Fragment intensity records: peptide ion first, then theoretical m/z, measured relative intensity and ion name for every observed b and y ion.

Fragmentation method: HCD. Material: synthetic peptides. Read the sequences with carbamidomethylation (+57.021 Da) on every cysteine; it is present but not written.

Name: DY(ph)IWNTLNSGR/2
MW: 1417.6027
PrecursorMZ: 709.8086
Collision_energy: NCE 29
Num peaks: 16
175.119 2 y1
232.140 4 y2
319.172 8 y3
359.064 100 b2
433.215 18 y4
472.148 46 b3
530.780 1 y9 2+
546.299 17 y5
647.347 30 y6
658.227 13 b4
761.390 60 y7
772.270 2 b5
873.318 3 b6
947.469 73 y8
1060.553 20 y9
1187.477 2 b9

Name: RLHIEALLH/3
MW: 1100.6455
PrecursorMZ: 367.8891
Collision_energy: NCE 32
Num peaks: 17
156.077 100 y1
204.129 13 b3 2+
260.671 5 b4 2+
269.161 24 y2
270.192 17 b2
325.193 25 b5 2+
348.208 1 y6 2+
360.711 20 b6 2+
382.245 5 y3
407.251 91 b3
453.282 9 y4
520.335 5 b4
582.325 10 y5
649.378 10 b5
695.409 1 y6
720.415 19 b6
833.499 7 b7

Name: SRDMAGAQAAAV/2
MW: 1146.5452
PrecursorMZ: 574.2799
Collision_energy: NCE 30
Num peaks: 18
118.086 7 y1
189.123 23 y2
260.160 3 y3
309.637 2 b6 2+
331.198 2 y4
345.155 9 b7 2+
409.185 42 b8 2+
444.703 100 b9 2+
480.222 32 b10 2+
490.208 2 b4
515.740 6 b11 2+
561.245 4 b5
618.266 3 b6
689.304 8 b7
817.362 14 b8
888.399 18 b9
959.436 25 b10
1030.474 6 b11

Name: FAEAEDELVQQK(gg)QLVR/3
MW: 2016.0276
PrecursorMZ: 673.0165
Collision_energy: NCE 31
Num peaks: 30
175.119 42 y1
219.113 100 b2
274.187 26 y2
348.155 30 b3
379.238 4 y5 2+
387.271 26 y3
419.193 9 b4
443.267 3 y6 2+
507.296 10 y7 2+
515.330 40 y4
548.235 3 b5
556.830 15 y8 2+
613.372 10 y9 2+
663.262 3 b6
677.894 7 y10 2+
735.407 12 y11 2+
757.468 43 y5
792.305 10 b7
799.928 12 y12 2+
835.447 21 y13 2+
885.526 52 y6
899.968 23 y14 2+
905.389 8 b8
935.487 15 y15 2+
1004.457 2 b9
1013.585 100 y7
1112.653 45 y8
1225.738 14 y9
1354.780 4 y10
1469.807 4 y11

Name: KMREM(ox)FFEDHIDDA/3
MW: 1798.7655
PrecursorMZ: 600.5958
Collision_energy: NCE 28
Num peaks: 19
205.082 33 y2
320.109 22 y3
346.665 6 b5 2+
420.199 11 b6 2+
433.193 8 y4
481.199 8 y8 2+
493.733 14 b7 2+
554.733 6 y9 2+
615.768 39 b9 2+
684.297 100 b10 2+
685.279 25 y6
740.839 39 b11 2+
770.822 11 y12 2+
798.353 19 b12 2+
814.321 14 y7
836.343 47 y13 2+
855.866 11 b13 2+
961.390 14 y8
1230.528 6 b9

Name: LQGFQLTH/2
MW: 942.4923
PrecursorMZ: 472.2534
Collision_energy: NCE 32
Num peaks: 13
156.077 86 y1
242.150 52 b2
257.124 69 y2
299.171 10 b3
323.171 5 y5 2+
370.208 33 y3
415.711 4 y7 2+
446.240 13 b4
498.267 10 y4
574.298 3 b5
645.336 20 y5
702.357 100 y6
788.430 3 b7

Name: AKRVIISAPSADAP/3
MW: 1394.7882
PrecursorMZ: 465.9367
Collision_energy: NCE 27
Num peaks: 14
116.071 100 y1
187.108 13 y2
341.242 2 b6 2+
420.277 7 b8 2+
468.803 6 b9 2+
512.319 12 b10 2+
547.838 9 b11 2+
568.393 4 b5
605.351 73 b12 2+
640.870 23 b13 2+
681.477 8 b6
768.509 3 b7
839.546 30 b8
1209.695 1 b12

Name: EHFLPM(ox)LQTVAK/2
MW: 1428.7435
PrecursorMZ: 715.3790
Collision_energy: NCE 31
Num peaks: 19
147.113 6 y1
218.150 13 y2
267.109 85 b2
317.218 3 y3
414.177 100 b3
418.266 8 y4
452.252 5 y8 2+
506.750 2 b8 2+
527.261 24 b4
546.325 5 y5
557.273 3 b9 2+
650.858 12 y11 2+
659.409 7 y6
806.444 4 y7
884.433 4 b7
903.497 79 y8
1012.492 4 b8
1016.581 21 y9
1163.649 23 y10